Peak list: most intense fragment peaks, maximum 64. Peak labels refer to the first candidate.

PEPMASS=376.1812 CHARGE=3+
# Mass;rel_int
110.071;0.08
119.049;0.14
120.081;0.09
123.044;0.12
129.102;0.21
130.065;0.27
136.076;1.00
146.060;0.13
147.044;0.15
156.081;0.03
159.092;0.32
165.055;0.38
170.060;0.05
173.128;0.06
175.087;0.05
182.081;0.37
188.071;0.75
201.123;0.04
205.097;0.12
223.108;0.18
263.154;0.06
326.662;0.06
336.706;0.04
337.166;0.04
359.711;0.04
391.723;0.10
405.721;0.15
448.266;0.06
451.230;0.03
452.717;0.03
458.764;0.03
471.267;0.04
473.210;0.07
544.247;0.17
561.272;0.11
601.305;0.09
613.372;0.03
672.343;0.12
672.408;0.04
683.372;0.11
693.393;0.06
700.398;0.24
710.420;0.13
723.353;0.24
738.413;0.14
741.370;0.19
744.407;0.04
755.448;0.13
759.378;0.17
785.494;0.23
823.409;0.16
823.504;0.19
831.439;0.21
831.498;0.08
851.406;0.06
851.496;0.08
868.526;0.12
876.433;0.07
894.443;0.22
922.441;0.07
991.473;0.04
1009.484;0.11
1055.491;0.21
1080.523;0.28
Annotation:
205.097: y1 +W
1055.491: y8
544.247: b5
672.343: b6 +K
759.378: b7 +S
922.441: b8 +Y
741.370: b7-H2O
452.717: b8-H2O++
894.443: a8
473.210: int(SRND)
136.076: immonium Y
159.092: immonium W
Proposed sequence: ASRNDKSYW 0.99
Modified residues: none
Theoretical neutral mass: 1125.5203 Da
Error: +1.3 ppm
Explained intensity: 29%
Backbone bonds with an ion: 5 of 8
Protein's organism: Homo sapiens
Residues the ladder does not order: S2-D5

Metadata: The sample was sourced from Homo sapiens. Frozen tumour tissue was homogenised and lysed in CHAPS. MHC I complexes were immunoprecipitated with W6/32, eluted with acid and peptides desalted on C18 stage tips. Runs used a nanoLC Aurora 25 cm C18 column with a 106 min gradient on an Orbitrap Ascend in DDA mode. Sample conditions: material: primary tumor tissue (colon); clinical group: colorectal adenocarcinoma; extract: HLA class I peptides (W6/32 immunoprecipitation). No protease digestion was performed before the peptides were measured. MS instrument: Orbitrap Ascend.